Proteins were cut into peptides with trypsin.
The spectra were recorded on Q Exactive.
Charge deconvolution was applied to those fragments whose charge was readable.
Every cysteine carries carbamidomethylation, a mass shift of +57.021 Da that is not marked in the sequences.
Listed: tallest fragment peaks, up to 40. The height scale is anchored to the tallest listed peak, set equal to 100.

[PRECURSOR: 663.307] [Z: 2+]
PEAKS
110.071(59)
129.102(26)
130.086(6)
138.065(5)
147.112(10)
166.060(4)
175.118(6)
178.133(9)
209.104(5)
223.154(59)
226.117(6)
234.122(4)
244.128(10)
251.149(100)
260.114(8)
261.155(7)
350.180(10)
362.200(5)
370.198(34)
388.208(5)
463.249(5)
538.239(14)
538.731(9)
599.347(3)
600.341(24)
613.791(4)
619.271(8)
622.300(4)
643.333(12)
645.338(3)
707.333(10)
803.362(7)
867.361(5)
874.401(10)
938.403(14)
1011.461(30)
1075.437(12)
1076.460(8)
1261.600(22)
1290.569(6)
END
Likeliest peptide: HLHACPM[Oxidation]TTNK
Estimated probability: 99%
Modified residues: oxidation on M7; Chemical formula: C54H88N18O17S2; Calculated mass: 1324.6016 Da; Backbone bonds with an ion: 8 of 10; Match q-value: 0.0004; Observed mass: 1324.599 Da; Order taken from the database: H1-L2, P6-M7
Marked peaks:
251.149  b_2
110.071  Imm-H
223.154  a_2
370.198  b_3-H2O
1011.461  y_9-CH4SO
129.102  y_1-H2O
538.239  y_9++
938.403  y_8
643.333  y_6-CH4SO
874.401  y_8-CH4SO
707.333  y_6
147.112  y_1
244.128  y_2-NH3
619.271  b_5
261.155  y_2
130.086  y_1-NH3
867.361  y_7
209.104  HA internal
362.200  y_3
388.208  b_3
463.249  y_4